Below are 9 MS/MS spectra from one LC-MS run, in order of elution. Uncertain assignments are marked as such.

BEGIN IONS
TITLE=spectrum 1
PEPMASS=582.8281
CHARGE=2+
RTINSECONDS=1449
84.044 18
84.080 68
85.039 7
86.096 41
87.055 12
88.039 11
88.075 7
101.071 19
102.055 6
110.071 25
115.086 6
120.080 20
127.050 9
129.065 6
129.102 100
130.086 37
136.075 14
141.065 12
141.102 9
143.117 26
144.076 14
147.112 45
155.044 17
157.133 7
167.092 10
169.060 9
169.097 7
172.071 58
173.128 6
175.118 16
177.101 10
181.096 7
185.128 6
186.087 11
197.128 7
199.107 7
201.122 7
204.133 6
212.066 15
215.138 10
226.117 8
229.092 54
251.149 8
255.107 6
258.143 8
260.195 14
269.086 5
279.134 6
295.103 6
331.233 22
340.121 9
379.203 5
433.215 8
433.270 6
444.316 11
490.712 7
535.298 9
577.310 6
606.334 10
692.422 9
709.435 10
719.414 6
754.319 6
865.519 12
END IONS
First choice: NGGAGVQHIALK (firm)
Backbone bonds with an ion: 8 of 11
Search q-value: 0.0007
Residues the ladder does not order: N1-G2, G5-V6, Q7-H8
Fragment annotation: [(147.112, "y1"), (260.195, "y2"), (331.233, "y3"), (444.316, "y4"), (709.435, "y6"), (865.519, "y8"), (172.071, "b2"), (229.092, "b3"), (129.102, "y1-H2O"), (130.086, "y1-NH3"), (155.044, "b2-NH3"), (212.066, "b3-NH3"), (340.121, "b5-NH3"), (87.055, "a1"), (144.076, "a2"), (129.065, "internal GA"), (157.133, "internal IA-CO"), (185.128, "internal IA"), (186.087, "internal GGA"), (251.149, "internal HI"), (84.044, "Q-NH3 immonium"), (84.080, "K-NH3 immonium"), (86.096, "L/I immonium"), (101.071, "Q immonium"), (110.071, "H immonium")]

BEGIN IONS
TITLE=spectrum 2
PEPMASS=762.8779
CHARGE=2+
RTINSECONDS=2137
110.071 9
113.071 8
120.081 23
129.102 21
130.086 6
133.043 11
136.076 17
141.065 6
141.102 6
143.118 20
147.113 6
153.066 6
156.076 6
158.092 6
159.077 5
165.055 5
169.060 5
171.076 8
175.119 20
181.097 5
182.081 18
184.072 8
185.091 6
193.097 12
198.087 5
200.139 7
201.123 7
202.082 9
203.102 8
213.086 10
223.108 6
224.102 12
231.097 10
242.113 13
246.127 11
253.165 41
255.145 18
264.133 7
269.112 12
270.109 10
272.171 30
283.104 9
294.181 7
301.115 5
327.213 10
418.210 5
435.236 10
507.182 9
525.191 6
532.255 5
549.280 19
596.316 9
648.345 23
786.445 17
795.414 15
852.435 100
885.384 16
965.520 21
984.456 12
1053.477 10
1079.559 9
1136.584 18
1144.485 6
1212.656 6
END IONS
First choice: ASTEGNIGFVNYPR (firm)
Backbone bonds with an ion: 11 of 13
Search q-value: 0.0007
Residues the ladder does not order: A1-S2, T3-E4
Fragment annotation: [(175.119, "y1"), (272.171, "y2"), (435.236, "y3"), (549.280, "y4"), (648.345, "y5"), (795.414, "y6"), (852.435, "y7"), (965.520, "y8"), (1079.559, "y9"), (1136.584, "y10"), (159.077, "b2"), (158.092, "y1-NH3"), (255.145, "y2-NH3"), (418.210, "y3-NH3"), (532.255, "y4-NH3"), (141.065, "b2-H2O"), (242.113, "b3-H2O"), (203.102, "internal TE-CO"), (213.086, "internal TE-H2O"), (231.097, "internal TE"), (283.104, "internal EGN-H2O"), (301.115, "internal EGN"), (120.081, "F immonium"), (136.076, "Y immonium")]

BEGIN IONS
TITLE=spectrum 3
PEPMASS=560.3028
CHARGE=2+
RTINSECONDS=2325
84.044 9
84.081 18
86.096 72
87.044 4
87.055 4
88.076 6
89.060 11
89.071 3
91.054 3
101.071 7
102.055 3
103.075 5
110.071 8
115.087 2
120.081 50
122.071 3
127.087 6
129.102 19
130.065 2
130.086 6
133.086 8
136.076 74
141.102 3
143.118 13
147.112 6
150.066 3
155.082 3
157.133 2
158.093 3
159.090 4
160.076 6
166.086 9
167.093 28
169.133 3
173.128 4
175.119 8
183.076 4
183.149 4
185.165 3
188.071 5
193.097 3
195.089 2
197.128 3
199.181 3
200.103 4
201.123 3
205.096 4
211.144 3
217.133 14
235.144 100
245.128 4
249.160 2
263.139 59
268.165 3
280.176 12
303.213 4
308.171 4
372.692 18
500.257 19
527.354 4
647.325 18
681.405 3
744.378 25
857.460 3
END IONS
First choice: VYLPFGNGPR (firm)
Backbone bonds with an ion: 5 of 9
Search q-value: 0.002
Residues the ladder does not order: V1-Y2, G6-P9
Fragment annotation: [(175.119, "y1"), (500.257, "y5"), (647.325, "y6"), (744.378, "y7"), (372.692, "y7++"), (857.460, "y8"), (263.139, "b2"), (158.093, "y1-NH3"), (245.128, "b2-H2O"), (235.144, "a2"), (127.087, "internal GP-CO"), (155.082, "internal GP"), (183.149, "internal LP-CO"), (205.096, "internal FG"), (211.144, "internal LP"), (86.096, "L/I immonium"), (87.055, "N immonium"), (120.081, "F immonium"), (136.076, "Y immonium")]

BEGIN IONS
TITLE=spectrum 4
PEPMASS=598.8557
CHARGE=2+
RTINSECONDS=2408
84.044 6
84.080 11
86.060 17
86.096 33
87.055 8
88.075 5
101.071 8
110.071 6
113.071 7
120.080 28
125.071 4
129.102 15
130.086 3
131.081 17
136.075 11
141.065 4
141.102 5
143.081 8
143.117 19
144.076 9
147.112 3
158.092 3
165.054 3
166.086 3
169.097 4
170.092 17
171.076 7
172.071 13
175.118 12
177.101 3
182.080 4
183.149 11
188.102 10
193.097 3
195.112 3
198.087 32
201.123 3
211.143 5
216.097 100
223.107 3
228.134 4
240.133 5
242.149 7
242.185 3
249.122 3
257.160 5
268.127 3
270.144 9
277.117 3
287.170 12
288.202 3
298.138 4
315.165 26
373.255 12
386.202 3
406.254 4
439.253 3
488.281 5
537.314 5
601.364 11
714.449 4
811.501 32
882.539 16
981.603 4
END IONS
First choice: [+57.0215]-TGVAPIIDVVR (fair)
Fragment annotation: [(175.118, "y1"), (373.255, "y3"), (488.281, "y4"), (601.364, "y5"), (714.449, "y6"), (811.501, "y7"), (406.254, "y7++"), (882.539, "y8"), (981.603, "y9"), (216.097, "b2"), (315.165, "b3"), (386.202, "b4"), (158.092, "y1-NH3"), (257.160, "y2-NH3"), (198.087, "b2-H2O"), (131.081, "a1"), (188.102, "a2"), (287.170, "a3"), (141.102, "internal AP-CO"), (169.097, "internal AP"), (183.149, "internal PI-CO"), (211.143, "internal PI"), (228.134, "internal GVA"), (439.253, "internal PIID"), (86.096, "L/I immonium")]

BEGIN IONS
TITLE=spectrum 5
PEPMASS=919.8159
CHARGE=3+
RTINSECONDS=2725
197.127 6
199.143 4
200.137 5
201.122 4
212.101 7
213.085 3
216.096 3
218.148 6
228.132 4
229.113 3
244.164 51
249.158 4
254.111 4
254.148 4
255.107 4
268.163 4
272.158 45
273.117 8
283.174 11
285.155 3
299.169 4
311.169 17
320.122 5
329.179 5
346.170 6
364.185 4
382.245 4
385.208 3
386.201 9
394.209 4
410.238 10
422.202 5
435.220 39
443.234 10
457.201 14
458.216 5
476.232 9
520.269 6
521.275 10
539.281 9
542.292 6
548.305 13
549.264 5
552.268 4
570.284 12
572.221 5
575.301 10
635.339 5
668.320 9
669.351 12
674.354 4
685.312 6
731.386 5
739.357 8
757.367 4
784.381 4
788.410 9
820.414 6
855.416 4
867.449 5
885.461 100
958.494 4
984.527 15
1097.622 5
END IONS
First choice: [+57.0215]-TIYISGQVGLDPSSGQLVPGGVVEEAK (fair)
Fragment annotation: [(218.148, "y2"), (476.232, "y4"), (575.301, "y5"), (731.386, "y7"), (788.410, "y8"), (885.461, "y9"), (443.234, "y9++"), (984.527, "y10"), (1097.622, "y11"), (272.158, "b2"), (435.220, "b3"), (548.305, "b4"), (635.339, "b5"), (820.414, "b7"), (200.137, "y2-H2O"), (201.122, "y2-NH3"), (329.179, "y3-H2O"), (458.216, "y4-H2O"), (867.449, "y9-H2O"), (254.148, "b2-H2O"), (958.494, "b9-H2O"), (244.164, "a2"), (197.127, "internal VP"), (199.143, "internal VV"), (212.101, "internal PGG"), (213.085, "internal DP"), (228.132, "internal QV"), (255.107, "internal SGQ-H2O"), (273.117, "internal SGQ"), (285.155, "internal GQV"), (299.169, "internal GQL"), (311.169, "internal VPGG"), (364.185, "internal YIS"), (385.208, "internal VGLD"), (386.201, "internal ISGQ"), (410.238, "internal PGGVV"), (457.201, "internal PSSGQ"), (539.281, "internal PGGVVE"), (570.284, "internal PSSGQL")]

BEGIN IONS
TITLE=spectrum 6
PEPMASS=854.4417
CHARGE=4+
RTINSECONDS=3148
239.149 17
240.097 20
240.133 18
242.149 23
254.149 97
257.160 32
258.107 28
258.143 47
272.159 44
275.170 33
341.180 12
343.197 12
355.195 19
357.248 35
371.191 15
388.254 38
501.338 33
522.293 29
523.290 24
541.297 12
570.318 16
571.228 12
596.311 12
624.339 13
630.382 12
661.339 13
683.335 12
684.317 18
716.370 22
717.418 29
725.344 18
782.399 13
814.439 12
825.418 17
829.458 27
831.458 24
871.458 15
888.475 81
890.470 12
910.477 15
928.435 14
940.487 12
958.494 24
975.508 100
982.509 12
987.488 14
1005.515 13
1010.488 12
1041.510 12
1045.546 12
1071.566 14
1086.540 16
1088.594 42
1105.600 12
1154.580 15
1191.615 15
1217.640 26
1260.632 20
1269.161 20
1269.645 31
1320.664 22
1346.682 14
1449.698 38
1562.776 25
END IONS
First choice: [+57.0215]-LTGLTSSIPDMILGHLFSQEELSGNSELIQK (speculative) or LTGLTSSIPDMILGH[+57.0215]LFSQEELSGNSELIQK (speculative)
These differ only in where the modification sits.
Fragment annotation, assuming the first: [(275.170, "y2"), (388.254, "y3"), (501.338, "y4"), (630.382, "y5"), (717.418, "y6"), (831.458, "y7"), (888.475, "y8"), (975.508, "y9"), (1088.594, "y10"), (1217.640, "y11"), (1346.682, "y12"), (272.159, "b2"), (257.160, "y2-H2O"), (258.143, "y2-NH3"), (814.439, "y7-NH3"), (871.458, "y8-NH3"), (958.494, "y9-NH3"), (1071.566, "y10-NH3"), (254.149, "b2-H2O"), (240.097, "internal QE-H2O"), (242.149, "internal IQ"), (258.107, "internal QE")]

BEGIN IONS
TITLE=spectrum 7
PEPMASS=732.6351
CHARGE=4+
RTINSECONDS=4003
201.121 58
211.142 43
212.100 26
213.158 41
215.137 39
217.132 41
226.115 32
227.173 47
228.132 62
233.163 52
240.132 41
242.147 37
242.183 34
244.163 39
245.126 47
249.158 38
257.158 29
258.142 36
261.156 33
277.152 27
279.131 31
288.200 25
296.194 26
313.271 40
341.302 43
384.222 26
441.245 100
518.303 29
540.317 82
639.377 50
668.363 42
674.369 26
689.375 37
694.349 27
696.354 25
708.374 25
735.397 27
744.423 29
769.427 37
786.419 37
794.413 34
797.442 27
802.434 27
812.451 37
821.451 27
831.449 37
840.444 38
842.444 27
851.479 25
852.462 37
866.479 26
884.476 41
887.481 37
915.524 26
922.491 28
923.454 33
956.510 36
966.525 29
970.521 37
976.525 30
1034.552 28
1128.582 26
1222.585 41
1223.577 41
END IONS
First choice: [+57.0215]-VAPPFVVVYLIYTWGNQEFEQSKR (tentative)
Fragment annotation: [(518.303, "y4"), (794.413, "y6"), (923.454, "y7"), (1222.585, "y10"), (228.132, "b2")]

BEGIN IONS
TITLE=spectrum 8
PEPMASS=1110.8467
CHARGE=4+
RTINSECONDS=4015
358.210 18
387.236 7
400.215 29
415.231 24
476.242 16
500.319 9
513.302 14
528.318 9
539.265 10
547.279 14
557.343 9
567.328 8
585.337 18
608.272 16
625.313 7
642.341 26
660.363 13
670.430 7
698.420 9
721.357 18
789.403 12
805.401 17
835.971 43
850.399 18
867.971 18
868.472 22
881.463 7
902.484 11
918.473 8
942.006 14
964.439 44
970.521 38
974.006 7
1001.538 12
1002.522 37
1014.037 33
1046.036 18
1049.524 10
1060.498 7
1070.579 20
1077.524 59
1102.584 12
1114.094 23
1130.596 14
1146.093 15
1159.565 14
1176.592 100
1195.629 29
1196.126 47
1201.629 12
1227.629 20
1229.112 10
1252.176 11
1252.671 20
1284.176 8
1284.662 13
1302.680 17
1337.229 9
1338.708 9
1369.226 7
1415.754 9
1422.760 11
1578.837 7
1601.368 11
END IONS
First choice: AH[+57.0215]LNDLENIVPFLGIGLLYSLSGPDLSTALM[+15.9949]HFRIFVGAR (speculative) or [+57.0215]-AHLNDLENIVPFLGIGLLYSLSGPDLSTALM[+15.9949]HFRIFVGAR (speculative)
These differ only in where the modification sits.
Fragment annotation, assuming the first: [(867.971, "y15++"), (974.006, "y17++"), (1002.522, "y18++"), (1046.036, "y19++"), (1102.584, "y20++"), (1146.093, "y21++"), (1227.629, "y22++"), (1284.176, "y23++"), (1369.226, "y25++"), (608.272, "b5"), (721.357, "b6"), (850.399, "b7"), (964.439, "b8"), (1077.524, "b9"), (539.265, "b9++"), (1176.592, "b10"), (835.971, "y15-CH4SO++"), (942.006, "y17-CH4SO++"), (970.521, "y18-CH4SO++"), (1014.037, "y19-CH4SO++"), (1070.579, "y20-CH4SO++"), (1114.094, "y21-CH4SO++"), (1195.629, "y22-CH4SO++"), (1252.176, "y23-CH4SO++"), (1060.498, "b9-NH3"), (1159.565, "b10-NH3"), (1049.524, "a9"), (358.210, "internal PFL"), (415.231, "internal PFLG"), (528.318, "internal PFLGI"), (585.337, "internal PFLGIG"), (868.472, "y15++ 13C"), (1196.126, "y22-CH4SO++ 13C"), (1252.671, "y23-CH4SO++ 13C")]

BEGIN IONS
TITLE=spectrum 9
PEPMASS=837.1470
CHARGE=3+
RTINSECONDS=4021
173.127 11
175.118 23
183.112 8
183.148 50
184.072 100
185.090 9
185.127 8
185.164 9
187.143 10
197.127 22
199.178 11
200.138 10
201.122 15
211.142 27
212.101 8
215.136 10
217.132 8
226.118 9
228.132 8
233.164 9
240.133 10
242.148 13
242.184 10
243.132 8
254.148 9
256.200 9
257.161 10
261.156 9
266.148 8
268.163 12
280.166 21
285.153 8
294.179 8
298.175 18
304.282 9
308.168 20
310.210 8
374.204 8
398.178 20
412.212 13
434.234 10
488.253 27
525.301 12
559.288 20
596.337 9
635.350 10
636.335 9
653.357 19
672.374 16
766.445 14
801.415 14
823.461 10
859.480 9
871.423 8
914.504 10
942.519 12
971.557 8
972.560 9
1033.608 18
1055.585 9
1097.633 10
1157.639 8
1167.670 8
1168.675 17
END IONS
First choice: [+57.0215]-TPVGIAGLISPWNLPLYLLTWK (speculative)
Fragment annotation: [(434.234, "y3"), (823.461, "y6"), (1033.608, "y8"), (412.212, "b4"), (525.301, "b5"), (596.337, "b6"), (653.357, "b7"), (766.445, "b8"), (1167.670, "y21-NH3++"), (635.350, "b7-H2O"), (228.132, "a2")]

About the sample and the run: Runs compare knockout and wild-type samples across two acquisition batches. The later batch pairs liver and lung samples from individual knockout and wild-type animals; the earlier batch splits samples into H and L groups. Sample details: genotype: wild type. Enzyme: trypsin. The technique used to fragment the peptides was HCD.